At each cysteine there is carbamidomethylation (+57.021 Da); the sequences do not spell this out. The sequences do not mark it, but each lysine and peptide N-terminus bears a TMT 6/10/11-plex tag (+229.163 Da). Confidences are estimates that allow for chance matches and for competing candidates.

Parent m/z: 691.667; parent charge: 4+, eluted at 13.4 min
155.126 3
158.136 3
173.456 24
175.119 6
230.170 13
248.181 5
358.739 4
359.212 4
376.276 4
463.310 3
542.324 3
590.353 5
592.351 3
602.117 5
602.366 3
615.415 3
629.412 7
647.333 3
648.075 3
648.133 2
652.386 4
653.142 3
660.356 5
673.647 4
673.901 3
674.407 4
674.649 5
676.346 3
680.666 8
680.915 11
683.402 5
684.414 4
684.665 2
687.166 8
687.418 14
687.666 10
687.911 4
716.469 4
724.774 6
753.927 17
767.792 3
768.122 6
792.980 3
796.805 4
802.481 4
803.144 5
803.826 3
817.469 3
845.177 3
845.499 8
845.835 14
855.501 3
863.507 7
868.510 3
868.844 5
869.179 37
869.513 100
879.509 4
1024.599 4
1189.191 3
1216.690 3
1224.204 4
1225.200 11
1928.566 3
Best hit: EKPSKPTEKTEESK 99%
PTMs: only the fixed ones | Monoisotopic mass: 2762.6404 Da | Bond coverage: 8 of 13 | Precursor neutral mass: 2762.639 Da
Peaks accounted for: {"230.17": "intact tag", "358.74": "b2++", "359.21": "b1", "376.28": "y1", "463.31": "y2", "590.35": "y6++", "592.35": "y3", "602.12": "y13++++", "602.37": "y13++++ iso1", "629.41": "b5++", "648.08": "b9+++", "683.40": "y12+++", "687.17": "prec-H2O++++", "687.42": "prec-NH3++++", "687.67": "prec-NH3++++ iso1", "687.91": "prec-NH3++++ iso2", "716.47": "b2", "724.77": "b11+++", "753.93": "y9++", "767.79": "b12+++", "768.12": "b12+++ iso1", "792.98": "b8++", "796.81": "b13+++", "802.48": "y13+++", "1024.60": "y12++"}

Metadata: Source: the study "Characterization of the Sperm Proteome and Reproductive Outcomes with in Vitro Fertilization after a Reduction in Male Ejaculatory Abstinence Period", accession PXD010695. The sample comes from Homo sapiens. Sample conditions: material: sperm from semen; clinical group: normal. Proteins were subjected to digestion with trypsin. Acquisition: HCD on Orbitrap Fusion.